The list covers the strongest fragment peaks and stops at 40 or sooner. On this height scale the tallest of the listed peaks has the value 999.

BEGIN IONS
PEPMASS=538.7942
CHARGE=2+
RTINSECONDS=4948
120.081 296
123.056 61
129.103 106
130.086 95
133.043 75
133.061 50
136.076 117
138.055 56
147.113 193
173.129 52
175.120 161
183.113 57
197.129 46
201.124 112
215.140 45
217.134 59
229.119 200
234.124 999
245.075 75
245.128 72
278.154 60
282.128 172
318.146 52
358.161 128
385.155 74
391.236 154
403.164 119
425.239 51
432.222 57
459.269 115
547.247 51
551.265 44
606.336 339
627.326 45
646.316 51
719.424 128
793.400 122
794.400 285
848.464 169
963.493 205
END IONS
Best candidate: IDEIFGNLR (prob. 90%)
Mass error: +7.1 ppm
Explained intensity: 35%
Bonds covered: 6 of 8
Source protein: H/ACA ribonucleoprotein complex subunit (A0A8R1WIT4)
Residues: 105-113
Organism: Bombyx mori
Stretches of unproven order: G6-L8
Fragment annotation:
120.081  immonium F
175.120  y1
201.124  a2
229.119  b2
358.161  b3
459.269  y4
606.336  y5
719.424  y6
848.464  y7
963.493  y8

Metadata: Sample organism: Bombyx mori. Recorded for this sample: material: whole animal; time: pupa, day 3 post-pupation; stage: pupa. The proteins underwent trypsin digestion. Tandem mass spectra were obtained on Orbitrap Exploris 480 by means of HCD fragmentation.